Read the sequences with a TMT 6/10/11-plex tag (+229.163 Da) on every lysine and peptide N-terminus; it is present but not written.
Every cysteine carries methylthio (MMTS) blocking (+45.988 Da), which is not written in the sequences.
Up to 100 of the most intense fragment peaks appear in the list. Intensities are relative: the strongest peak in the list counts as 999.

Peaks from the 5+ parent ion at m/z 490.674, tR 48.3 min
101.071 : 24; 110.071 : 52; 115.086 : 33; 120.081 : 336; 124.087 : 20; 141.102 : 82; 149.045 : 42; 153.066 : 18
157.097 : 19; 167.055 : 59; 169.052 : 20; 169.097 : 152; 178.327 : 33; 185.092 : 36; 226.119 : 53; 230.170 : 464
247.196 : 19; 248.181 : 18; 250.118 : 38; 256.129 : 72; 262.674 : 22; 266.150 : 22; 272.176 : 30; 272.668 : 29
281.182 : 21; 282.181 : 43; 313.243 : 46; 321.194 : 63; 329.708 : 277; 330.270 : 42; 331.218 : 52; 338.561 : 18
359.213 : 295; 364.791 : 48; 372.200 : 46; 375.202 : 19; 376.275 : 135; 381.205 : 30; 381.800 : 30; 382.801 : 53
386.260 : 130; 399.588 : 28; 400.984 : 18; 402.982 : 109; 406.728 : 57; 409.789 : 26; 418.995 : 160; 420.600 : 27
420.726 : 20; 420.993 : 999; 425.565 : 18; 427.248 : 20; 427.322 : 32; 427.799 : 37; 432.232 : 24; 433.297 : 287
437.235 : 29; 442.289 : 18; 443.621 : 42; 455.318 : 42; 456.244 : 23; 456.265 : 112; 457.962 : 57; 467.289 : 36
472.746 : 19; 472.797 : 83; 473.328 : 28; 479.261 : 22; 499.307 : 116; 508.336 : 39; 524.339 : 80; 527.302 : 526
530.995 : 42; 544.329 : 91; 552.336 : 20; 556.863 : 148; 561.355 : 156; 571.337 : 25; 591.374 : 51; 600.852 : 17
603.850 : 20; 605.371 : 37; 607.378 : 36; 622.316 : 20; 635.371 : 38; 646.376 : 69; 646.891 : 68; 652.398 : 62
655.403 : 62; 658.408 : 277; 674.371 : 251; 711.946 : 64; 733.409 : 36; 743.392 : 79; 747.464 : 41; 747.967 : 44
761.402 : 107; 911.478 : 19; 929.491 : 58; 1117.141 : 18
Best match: EPAFSPALQS[Phospho]PKPQGK
Estimated confidence: 0.99
Modified residues: phosphorylation on S10 | Formula: C100[13C]12H181N23[15N]3O32P | Intensity explained: 60% | Backbone bonds with an ion: 13 of 15 | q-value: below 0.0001 | From protein: Isoform 3 of Echinoderm microtubule-associated protein-like 1 (Eml1, Q05BC3-3) | Location: 176-191 | Taxon: Mus musculus
Ions assigned: 376.275 is y1, 433.297 is y2, 561.355 is y3, 281.182 is y3^2, 658.408 is y4, 329.708 is y4^2, 508.336 is y5^2, 556.863 is y6^2, 427.248 is y7^3, 359.213 is b1, 456.265 is b2, 527.302 is b3, 674.371 is b4, 761.402 is b5, 929.491 is b7, 544.329 is y3-NH3, 272.668 is y3-NH3^2, 321.194 is y4-NH3^2, 591.374 is y7-H3PO4^2, 655.403 is y8-H3PO4^2, 711.946 is y9-H3PO4^2, 747.464 is y10-H3PO4^2, 743.392 is b5-H2O, 911.478 is b7-H2O, 331.218 is a1, 499.307 is a3, 646.376 is a4, 733.409 is a5, 141.102 is PA-CO internal, 157.097 is SP-CO internal, 169.097 is PA internal, 185.092 is SP internal, 226.119 is PQ internal, 256.129 is SPA internal, 282.181 is PAL internal, 427.322 is PK-CO internal, 455.318 is PK internal, 622.316 is S[Phospho]PK internal, 101.071 is imm. Q, 120.081 is imm. F, 230.170 is intact tag, 747.967 is y10-H3PO4^2 iso1

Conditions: Sample species: Mus musculus. Sample conditions: strain: C57BL/6J; material: quadriceps muscle; extract: TiO2 phosphopeptide enrichment (acetyl-lysine flow-through); sex: female; mixed groups: young, aged, aged + Corylin, pooled reference. Protease used: trypsin. Instrument of acquisition: Orbitrap Fusion Lumos.